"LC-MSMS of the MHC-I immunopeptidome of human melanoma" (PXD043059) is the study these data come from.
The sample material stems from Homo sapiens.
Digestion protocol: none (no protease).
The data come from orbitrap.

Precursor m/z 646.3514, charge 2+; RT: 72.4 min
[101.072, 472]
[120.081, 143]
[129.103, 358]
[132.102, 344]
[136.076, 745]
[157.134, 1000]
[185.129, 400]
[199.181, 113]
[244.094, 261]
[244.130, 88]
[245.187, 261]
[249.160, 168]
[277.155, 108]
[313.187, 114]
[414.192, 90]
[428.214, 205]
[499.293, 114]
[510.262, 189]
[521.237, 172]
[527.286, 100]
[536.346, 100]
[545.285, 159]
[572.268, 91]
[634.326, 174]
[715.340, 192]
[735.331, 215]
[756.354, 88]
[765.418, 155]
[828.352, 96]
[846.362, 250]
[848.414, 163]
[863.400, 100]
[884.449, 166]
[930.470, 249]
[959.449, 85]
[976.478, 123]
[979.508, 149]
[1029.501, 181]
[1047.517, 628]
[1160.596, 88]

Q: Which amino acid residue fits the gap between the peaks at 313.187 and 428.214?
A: For a gap of 115.027, the match is aspartate (D), with residue mass 115.027.

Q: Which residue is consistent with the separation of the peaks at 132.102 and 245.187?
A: A gap of 113.085 fits leucine or isoleucine (L/I), residue mass 113.084.

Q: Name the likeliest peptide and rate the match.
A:
* ALQDVNDKYLL | 99%

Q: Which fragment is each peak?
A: 132.102 [y1] | 245.187 [y2] | 536.346 [y4] | 765.418 [y6] | 979.508 [y8] | 185.129 [b2] | 313.187 [b3] | 428.214 [b4] | 527.286 [b5] | 756.354 [b7] | 884.449 [b8] | 1047.517 [b9] | 1160.596 [b10] | 545.285 [y9-H2O++] | 510.262 [b5-NH3] | 1029.501 [b9-H2O] | 157.134 [a2] | 244.094 [internal QD] | 244.130 [internal DK] | 249.160 [internal YL-CO] | 277.155 [internal YL] | 521.237 [internal NDKY] | 101.072 [imm Q] | 136.076 [imm Y]